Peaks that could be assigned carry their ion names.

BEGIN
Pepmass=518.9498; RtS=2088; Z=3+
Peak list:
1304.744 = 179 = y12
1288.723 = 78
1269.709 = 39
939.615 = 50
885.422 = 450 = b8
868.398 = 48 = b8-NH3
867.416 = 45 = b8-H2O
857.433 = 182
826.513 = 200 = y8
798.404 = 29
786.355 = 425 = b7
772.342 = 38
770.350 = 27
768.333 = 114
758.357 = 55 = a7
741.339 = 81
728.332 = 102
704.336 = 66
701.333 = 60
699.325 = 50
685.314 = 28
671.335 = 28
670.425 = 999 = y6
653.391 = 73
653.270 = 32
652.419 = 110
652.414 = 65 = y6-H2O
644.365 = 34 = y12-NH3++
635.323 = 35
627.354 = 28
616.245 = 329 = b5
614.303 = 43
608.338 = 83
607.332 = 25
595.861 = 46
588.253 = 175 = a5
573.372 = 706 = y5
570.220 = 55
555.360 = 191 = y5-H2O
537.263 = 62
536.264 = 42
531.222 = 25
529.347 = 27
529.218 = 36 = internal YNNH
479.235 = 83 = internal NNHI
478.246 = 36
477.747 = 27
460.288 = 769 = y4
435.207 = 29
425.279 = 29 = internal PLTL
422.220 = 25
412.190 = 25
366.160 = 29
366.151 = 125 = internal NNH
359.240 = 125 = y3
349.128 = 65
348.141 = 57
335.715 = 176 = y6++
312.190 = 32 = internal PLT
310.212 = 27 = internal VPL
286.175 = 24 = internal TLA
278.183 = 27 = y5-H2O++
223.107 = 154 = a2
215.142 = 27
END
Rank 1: SYNNHIGVPLTLAR
Estimated confidence: very strong
Lower-ranked matches: none
Mods: none
Chemical formula: C69H111N21O20
Calculated monoisotopic mass: 1553.8314 Da
Intensity explained: 74%
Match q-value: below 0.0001
Source protein: UDP-N-acetylmuramoyl-tripeptide--D-alanyl-D-alanine ligase (murF, A0A0H3C9K8)
Position in protein: 133-146
Species: Caulobacter vibrioides
Neutral mass: 1553.828 Da
Stretches of unproven order: S1-Y2, N3-H5, L12-R14

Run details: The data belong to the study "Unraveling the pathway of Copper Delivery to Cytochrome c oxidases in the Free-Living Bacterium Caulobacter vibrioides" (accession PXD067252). Sample: Caulobacter vibrioides NA1000. Sample conditions: strain: NA1000; material: whole cells. Proteins were subjected to digestion with trypsin. What were the spectra measured on? timsTOF Pro.